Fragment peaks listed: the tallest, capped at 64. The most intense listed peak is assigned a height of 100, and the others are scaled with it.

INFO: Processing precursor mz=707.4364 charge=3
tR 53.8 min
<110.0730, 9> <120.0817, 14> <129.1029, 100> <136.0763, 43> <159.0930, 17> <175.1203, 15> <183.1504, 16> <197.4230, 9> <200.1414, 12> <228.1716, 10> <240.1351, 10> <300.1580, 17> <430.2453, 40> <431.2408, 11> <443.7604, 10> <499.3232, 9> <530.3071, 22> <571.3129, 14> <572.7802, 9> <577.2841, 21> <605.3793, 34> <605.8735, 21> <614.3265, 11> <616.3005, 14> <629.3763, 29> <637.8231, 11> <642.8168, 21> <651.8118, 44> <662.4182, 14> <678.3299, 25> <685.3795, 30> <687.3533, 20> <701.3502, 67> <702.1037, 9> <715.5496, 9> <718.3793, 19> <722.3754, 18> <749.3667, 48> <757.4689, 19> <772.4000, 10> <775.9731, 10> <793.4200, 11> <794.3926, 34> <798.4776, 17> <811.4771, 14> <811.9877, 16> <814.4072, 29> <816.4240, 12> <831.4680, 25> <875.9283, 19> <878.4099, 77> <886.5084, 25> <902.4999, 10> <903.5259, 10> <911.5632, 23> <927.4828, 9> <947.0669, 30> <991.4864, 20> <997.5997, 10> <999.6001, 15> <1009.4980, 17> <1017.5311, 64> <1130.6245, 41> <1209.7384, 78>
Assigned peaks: 175.1203: y1; 228.1716: b2; 300.1580: int IAD; 431.2408: y4; 443.7604: y8 2+; 499.3232: b5; 530.3071: y5; 605.3793: y11 2+; 629.3763: y6; 685.3795: b7; 757.4689: y7; 775.9731: y14 2+; 798.4776: b8; 811.4771: y15 2+; 886.5084: y8; 911.5632: b9; 947.0669: y18 2+; 999.6001: y9; 1209.7384: y11
Peptide: KVSAIADILPILEKVVQAGR
P(correct): 99%
Other candidates: none
Calculated monoisotopic mass: 2119.2729 Da
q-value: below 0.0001
Protein's organism: Acididesulfobacillus acetoxydans
Neutral mass: 2119.287 Da
Order not fixed by the main ion series: K1-V2, S3-I5, P10-I11, Q17-G19

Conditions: Organism: Acididesulfobacillus acetoxydans. Sample conditions: strain: DSM 29876; material: cells; medium: anoxic basal medium with glycerol and yeast extract; time: mid-exponential phase; treatment: nitrate as electron acceptor (20 mM nitrate). The proteins were cleaved with trypsin. Fragmentation was carried out by HCD, with Orbitrap Exploris 480 as the instrument.